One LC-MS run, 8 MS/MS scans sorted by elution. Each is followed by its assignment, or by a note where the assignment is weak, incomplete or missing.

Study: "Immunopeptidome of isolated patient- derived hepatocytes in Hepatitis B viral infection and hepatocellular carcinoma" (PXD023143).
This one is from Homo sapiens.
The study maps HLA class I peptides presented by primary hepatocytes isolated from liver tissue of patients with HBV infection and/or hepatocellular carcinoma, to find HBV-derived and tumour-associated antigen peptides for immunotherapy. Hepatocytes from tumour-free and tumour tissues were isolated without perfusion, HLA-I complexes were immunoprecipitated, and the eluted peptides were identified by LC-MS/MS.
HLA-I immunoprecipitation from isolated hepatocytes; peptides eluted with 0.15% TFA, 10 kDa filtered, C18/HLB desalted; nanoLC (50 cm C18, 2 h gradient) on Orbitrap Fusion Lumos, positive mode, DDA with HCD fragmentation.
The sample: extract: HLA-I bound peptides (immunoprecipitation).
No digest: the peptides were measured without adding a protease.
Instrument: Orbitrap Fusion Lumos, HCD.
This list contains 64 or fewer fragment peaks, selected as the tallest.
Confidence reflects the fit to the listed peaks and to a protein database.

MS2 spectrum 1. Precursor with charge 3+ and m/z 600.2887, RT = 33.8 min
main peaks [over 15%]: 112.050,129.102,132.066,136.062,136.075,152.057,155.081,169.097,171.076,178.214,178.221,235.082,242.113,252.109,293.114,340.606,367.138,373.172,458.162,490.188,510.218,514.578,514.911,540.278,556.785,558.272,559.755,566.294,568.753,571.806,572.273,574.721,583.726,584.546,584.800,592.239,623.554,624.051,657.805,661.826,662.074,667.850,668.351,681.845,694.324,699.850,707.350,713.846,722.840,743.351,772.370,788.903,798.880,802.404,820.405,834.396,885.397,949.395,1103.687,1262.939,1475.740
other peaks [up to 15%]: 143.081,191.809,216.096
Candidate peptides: not identified

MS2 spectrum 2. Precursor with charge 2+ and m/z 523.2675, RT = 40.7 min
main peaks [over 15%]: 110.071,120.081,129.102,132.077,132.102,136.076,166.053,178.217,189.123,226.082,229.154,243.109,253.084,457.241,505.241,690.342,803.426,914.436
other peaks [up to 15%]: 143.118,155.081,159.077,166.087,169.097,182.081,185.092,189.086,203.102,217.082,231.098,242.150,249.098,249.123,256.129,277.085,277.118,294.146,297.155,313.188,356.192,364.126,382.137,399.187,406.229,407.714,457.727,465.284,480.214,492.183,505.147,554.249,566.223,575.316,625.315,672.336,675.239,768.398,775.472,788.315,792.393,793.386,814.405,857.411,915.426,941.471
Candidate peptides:
1. NQIDRETGI [fairly confident, 90%]
Mass error: +0.4 ppm; Share of listed intensity explained: 36%; Bond coverage: 5 of 8; Protein match: Neuron navigator 1 (NAV1, Q8NEY1); Organism: Homo sapiens
Fragment ions:
803.426,y7
690.342,y6
243.109,b2
226.082,b2-NH3
132.102,y1
914.436,b8
457.241,y8-H2O++
189.123,y2
857.411,b7
575.316,y5
356.192,b3
672.336,y6-H2O

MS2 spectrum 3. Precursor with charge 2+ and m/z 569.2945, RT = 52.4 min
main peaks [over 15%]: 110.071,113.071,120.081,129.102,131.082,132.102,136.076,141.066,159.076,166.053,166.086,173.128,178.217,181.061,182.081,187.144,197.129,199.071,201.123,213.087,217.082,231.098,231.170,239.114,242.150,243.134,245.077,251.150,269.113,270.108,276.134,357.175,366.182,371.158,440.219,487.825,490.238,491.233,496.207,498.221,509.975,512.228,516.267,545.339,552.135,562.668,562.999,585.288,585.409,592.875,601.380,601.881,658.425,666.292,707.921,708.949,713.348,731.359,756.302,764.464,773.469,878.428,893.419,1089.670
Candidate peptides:
1. HHQLSQFQL [fairly confident, 85%]
Mass error: +1.5 ppm; Share of listed intensity explained: 20%; Bond coverage: 4 of 8; Protein match: Enhancer of filamentation 1 (NEDD9, Q14511); Organism: Homo sapiens
Fragment ions:
731.359,b6
120.081,immonium F
243.134,y2-NH3
242.150,y2-H2O
878.428,b7
132.102,y1
110.071,immonium H
366.182,b6++
713.348,b6-H2O
357.175,b6-H2O++
516.267,b4
585.288,b5-H2O

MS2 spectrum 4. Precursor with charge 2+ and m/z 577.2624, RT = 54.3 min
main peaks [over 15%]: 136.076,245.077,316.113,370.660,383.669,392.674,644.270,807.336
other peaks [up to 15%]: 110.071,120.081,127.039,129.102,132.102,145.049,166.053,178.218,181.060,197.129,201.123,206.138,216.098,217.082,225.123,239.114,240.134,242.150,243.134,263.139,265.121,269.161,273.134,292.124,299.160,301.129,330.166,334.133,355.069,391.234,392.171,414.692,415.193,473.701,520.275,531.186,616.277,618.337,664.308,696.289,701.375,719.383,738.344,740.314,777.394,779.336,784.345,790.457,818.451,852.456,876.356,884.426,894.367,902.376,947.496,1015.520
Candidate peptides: unidentified

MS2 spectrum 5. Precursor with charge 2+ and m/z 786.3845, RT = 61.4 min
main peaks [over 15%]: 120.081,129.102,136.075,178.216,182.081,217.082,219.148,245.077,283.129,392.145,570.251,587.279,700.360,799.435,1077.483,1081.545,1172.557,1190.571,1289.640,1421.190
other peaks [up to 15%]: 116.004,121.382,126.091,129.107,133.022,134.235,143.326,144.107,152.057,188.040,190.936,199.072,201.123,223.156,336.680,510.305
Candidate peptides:
1. DEFVTDQNKIVTY [confident, 99%]
Mass error: +1.9 ppm; Share of listed intensity explained: 64%; Bond coverage: 7 of 12; Protein match: DNA polymerase delta subunit 3 (POLD3, Q15054); Organism: Homo sapiens
Fragment ions:
283.129,y2
245.077,b2
392.145,b3
1190.571,b10
182.081,y1
120.081,immonium F
1081.545,y9
217.082,a2
587.279,b10-NH3++
1289.640,b11
136.075,immonium Y
1172.557,b10-H2O
1077.483,b9
201.123,internal VT

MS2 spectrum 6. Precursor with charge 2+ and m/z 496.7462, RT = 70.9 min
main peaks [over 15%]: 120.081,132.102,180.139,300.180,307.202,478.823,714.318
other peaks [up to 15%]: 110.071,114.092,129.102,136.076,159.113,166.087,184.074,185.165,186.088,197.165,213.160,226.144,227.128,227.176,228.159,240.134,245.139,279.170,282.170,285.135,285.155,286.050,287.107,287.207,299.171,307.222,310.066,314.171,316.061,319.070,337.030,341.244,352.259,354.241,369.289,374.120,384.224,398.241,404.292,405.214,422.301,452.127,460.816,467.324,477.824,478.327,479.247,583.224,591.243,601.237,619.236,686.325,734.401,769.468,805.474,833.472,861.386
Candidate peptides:
1. FHSNDLFL [leaning, 75%]
Fragment ions:
120.081,immonium F
132.102,y1
714.318,b6
601.237,b5
279.170,y2
861.386,b7
686.325,a6
285.135,b2
114.092,y1-H2O
110.071,immonium H
583.224,b5-H2O

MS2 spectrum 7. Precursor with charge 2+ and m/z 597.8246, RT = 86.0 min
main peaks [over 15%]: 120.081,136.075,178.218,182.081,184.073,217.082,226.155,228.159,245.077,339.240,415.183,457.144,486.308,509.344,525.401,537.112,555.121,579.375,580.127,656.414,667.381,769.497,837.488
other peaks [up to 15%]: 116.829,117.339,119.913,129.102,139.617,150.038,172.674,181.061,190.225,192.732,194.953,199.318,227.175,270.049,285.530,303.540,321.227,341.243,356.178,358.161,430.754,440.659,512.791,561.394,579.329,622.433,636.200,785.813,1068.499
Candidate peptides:
1. DEIGLPKIFY [fairly confident, 85%]
Mass error: +1.2 ppm; Share of listed intensity explained: 40%; Bond coverage: 5 of 9; Protein match: Ras GTPase-activating-like protein IQGAP1 (IQGAP1, P46940); Organism: Homo sapiens
Fragment ions:
667.381,y5
245.077,b2
217.082,a2
182.081,y1
120.081,immonium F
415.183,b4
837.488,y7
486.308,internal PKIF
339.240,internal LPK
136.075,immonium Y
358.161,b3

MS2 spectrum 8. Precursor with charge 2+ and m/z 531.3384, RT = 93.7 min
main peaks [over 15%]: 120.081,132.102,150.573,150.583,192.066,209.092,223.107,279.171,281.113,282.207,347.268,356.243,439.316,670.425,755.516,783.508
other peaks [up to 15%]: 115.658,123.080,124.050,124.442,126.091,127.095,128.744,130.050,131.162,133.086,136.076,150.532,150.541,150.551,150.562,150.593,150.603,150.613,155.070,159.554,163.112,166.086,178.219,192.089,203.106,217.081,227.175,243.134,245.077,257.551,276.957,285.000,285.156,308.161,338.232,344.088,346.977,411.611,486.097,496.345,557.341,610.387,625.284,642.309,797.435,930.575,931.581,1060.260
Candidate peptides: no reliable match